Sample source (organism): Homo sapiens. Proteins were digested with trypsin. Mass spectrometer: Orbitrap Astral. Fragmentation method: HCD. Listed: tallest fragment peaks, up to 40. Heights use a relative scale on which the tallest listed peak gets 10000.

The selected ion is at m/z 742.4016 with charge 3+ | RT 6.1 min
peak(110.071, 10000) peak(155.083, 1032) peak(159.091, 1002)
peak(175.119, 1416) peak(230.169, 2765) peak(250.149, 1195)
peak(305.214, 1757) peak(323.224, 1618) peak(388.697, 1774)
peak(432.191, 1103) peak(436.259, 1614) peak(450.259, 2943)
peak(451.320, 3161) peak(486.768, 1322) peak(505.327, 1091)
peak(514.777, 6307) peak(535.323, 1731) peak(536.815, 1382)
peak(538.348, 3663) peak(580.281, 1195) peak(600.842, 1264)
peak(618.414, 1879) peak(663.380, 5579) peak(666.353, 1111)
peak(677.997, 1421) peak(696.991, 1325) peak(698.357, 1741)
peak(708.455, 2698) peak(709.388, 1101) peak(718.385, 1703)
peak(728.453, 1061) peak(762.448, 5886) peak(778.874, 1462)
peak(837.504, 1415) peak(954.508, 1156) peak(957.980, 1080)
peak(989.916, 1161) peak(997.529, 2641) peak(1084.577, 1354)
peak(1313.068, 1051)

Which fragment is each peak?
451.32 (y1), 538.35 (y2), 708.46 (y4), 837.50 (y5), 997.53 (y6), 1084.58 (y7), 436.26 (b1), 535.32 (b2), 663.38 (b3), 762.45 (b4), 450.26 (b5²⁺), 514.78 (b6²⁺), 778.87 (b11-H2O²⁺), 110.07 (imm. H), 305.21 (cleaved tag)

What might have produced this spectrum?
#1 (+304.21)-MVQVHELSC(+57.02)EGISK(+304.21): firm, 99%

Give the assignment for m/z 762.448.
The m/z 762.448 peak is b4, meaning the first 4 residues (MVQV), charge 1+.